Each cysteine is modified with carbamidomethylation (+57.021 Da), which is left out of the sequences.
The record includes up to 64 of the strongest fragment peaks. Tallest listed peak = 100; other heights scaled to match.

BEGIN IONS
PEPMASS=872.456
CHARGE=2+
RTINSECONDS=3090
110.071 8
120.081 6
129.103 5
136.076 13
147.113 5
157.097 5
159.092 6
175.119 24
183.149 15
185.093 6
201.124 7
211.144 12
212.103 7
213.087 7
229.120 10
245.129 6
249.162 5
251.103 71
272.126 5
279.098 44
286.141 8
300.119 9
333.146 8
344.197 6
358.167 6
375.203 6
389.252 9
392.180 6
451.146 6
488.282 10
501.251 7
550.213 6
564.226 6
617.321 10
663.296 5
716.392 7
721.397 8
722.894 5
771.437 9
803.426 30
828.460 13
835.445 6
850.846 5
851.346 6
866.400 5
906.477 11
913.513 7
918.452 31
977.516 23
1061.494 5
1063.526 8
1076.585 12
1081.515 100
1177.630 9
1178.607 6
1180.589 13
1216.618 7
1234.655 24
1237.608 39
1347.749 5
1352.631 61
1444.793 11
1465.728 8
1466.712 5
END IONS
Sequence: SPDPLGTVAAQSLNFAR
Probability: 99%
Modifications: none
Chemical formula: C76H122N22O25
Calculated monoisotopic mass: 1742.8951 Da
Explained intensity: 19%
Backbone bonds with an ion: 10 of 16
Taxon: Bos taurus
Fragment matches:
  120.081 immonium F
  157.097 a2
  175.119 y1
  185.093 b2
  272.126 a3
  300.119 b3
  722.894 y14(2+)
  835.445 y7
  906.477 y8
  977.516 y9
  1076.585 y10
  1177.630 y11
  1234.655 y12
  1347.749 y13
  1444.793 y14
Further peaks fit a co-eluting peptide: DYIDGVYDSVELAER (2+, m/z 872.41): b2 279.098, b3 392.180, y4 488.282, b6 663.296, y6 716.392, y7 803.426, y8 918.452, y9 1081.515, y10 1180.589, y11 1237.608, y12 1352.631

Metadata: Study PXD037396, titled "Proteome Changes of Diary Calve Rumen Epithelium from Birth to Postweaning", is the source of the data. Organism: Bos taurus. Conditions of this sample: strain: Holstein; material: rumen epithelium. The peptides come from proteins digested with trypsin. Fragmentation by HCD; spectra measured on Q Exactive HF.